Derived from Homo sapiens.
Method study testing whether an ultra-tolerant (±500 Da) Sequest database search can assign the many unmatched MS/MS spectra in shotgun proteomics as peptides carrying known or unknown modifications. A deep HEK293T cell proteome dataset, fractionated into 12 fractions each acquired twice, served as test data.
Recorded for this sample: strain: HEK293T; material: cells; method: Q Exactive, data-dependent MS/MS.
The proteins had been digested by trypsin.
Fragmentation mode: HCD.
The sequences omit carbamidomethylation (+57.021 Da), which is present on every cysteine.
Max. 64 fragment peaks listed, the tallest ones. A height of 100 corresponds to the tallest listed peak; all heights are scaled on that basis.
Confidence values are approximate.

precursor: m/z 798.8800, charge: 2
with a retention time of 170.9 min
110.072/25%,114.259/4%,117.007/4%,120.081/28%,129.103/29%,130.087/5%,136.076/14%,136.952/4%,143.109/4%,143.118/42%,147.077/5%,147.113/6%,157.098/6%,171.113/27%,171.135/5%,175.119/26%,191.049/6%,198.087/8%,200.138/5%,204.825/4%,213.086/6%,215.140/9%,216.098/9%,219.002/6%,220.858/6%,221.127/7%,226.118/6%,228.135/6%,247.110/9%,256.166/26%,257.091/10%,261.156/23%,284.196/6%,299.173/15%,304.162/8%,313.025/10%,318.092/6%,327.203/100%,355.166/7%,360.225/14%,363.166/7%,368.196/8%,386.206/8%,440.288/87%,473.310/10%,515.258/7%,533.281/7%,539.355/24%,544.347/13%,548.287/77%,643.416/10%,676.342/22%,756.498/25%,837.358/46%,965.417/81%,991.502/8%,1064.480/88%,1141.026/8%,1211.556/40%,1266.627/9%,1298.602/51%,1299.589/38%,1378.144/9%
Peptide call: GLQSFVQCQ(+0.98)PFER
Confidence in the match: 0.80
Other candidates: GLQSFVQ(+0.98)CQPFER (0.20)
Protein: E3 ubiquitin-protein ligase HUWE1 (HUWE1, Q7Z6Z7)
Location: 617-629
Protein's organism: Homo sapiens
Precursor neutral mass: 1595.745 Da
Peaks accounted for under the best match:
110.072/25% none,114.259/4% none,117.007/4% none,120.081/28% Imm-F,129.103/29% none,130.087/5% none,136.076/14% none,136.952/4% none,143.109/4% none,143.118/42% a2+,147.077/5% none,147.113/6% none,157.098/6% none,171.113/27% b2+,171.135/5% none,175.119/26% y1+,191.049/6% none,198.087/8% int. QS-H2O,200.138/5% int. VQ-CO,204.825/4% none,213.086/6% none,215.140/9% none,216.098/9% int. QS,219.002/6% none,220.858/6% none,221.127/7% none,226.118/6% none,228.135/6% int. VQ,247.110/9% none,256.166/26% none,257.091/10% none,261.156/23% none,284.196/6% none,299.173/15% b3+,304.162/8% y2+,313.025/10% none,318.092/6% none,327.203/100% none,355.166/7% none,360.225/14% none,363.166/7% int. QSF,368.196/8% b4-H2O+,386.206/8% b4+,440.288/87% none,473.310/10% none,515.258/7% b5-H2O+,533.281/7% none,539.355/24% none,544.347/13% none,548.287/77% y4+,643.416/10% none,676.342/22% none,756.498/25% none,837.358/46% y6+,965.417/81% y7+,991.502/8% none,1064.480/88% y8+,1141.026/8% none,1211.556/40% y9+,1266.627/9% none,1298.602/51% none,1299.589/38% none,1378.144/9% none